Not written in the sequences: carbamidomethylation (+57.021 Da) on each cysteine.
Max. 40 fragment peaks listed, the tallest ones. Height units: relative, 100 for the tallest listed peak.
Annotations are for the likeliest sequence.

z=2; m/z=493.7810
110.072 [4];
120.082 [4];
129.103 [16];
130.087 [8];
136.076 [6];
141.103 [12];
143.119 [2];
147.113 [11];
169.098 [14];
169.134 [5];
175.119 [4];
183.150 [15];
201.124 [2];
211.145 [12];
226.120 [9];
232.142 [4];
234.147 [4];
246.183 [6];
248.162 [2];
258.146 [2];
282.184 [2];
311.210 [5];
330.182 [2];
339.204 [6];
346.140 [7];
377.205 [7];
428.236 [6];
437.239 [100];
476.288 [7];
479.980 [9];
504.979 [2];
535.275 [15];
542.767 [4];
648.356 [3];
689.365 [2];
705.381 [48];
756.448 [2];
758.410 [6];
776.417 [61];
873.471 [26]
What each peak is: 147.113 y1 | 377.205 y3 | 535.275 y5 | 648.356 y6 | 705.381 y7 | 776.417 y8 | 873.471 y9 | 437.239 y9^2+ | 211.145 b2 | 282.184 b3 | 339.204 b4 | 129.103 y1-18 | 130.087 y1-17 | 258.146 y2-18 | 758.410 y8-18 | 428.236 y9-18^2+ | 183.150 a2 | 311.210 a4 | 141.103 int. PA-28 | 169.098 int. PA | 201.124 int. LS | 226.120 int. PAG
Putative peptide: LPAGLSATEK
Conf.: 99%
Formula: C43H75N11O15; Backbone bonds with an ion: 7 of 9; Protein: Coiled-coil domain-containing protein 93 (CCDC93, Q567U6); Taxon: Homo sapiens; Observed mass: 985.547 Da; Stretches of unproven order: S6-A7, T8-E9

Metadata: The sample under study is from Homo sapiens. Peptides were fragmented with HCD.